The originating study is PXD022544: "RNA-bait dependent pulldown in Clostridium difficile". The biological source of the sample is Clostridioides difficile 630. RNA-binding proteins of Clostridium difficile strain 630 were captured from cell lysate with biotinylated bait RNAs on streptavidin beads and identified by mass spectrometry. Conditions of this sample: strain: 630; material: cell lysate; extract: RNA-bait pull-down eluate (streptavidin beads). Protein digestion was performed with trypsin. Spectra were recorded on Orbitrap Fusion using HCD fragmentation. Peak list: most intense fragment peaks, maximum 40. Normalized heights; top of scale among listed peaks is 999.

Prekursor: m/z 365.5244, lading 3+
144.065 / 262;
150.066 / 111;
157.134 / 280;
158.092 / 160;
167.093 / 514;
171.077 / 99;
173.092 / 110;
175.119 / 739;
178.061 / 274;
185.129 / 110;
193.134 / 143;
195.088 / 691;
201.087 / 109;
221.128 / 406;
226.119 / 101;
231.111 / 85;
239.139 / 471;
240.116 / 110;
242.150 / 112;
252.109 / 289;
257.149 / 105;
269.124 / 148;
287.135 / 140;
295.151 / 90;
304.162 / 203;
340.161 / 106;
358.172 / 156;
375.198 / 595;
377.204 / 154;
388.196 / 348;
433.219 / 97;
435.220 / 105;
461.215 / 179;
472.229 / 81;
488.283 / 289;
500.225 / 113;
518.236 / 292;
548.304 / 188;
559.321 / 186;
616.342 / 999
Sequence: [Acetyl]-EIGHGALAER (85%)
PTMs: acetylation on the N-terminus
Theoretical neutral mass: 1093.5516 Da
Error: -0.2 ppm
Intensity explained: 70%
Cleavages seen: 7 of 9
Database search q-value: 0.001
From protein: Polyribonucleotide nucleotidyltransferase (pnp, Q18BI4)
Location: 402-411
Fragment ions:
  616.342 y6
  175.119 y1
  195.088 GH internal
  375.198 y3
  167.093 GH-CO internal
  518.236 b5-H2O
  252.109 GHG internal
  488.283 y4
  157.134 AL-CO internal
  144.065 a1
  304.162 y2
  559.321 y5
  461.215 b4-H2O
  158.092 y1-NH3
  358.172 y3-NH3
  377.204 y7^2
  287.135 y2-NH3
  242.150 GAL internal
  173.092 AE-CO internal
  240.116 b4^2
  185.129 AL internal
  201.087 AE internal
  257.149 a2
  231.111 b4-H2O^2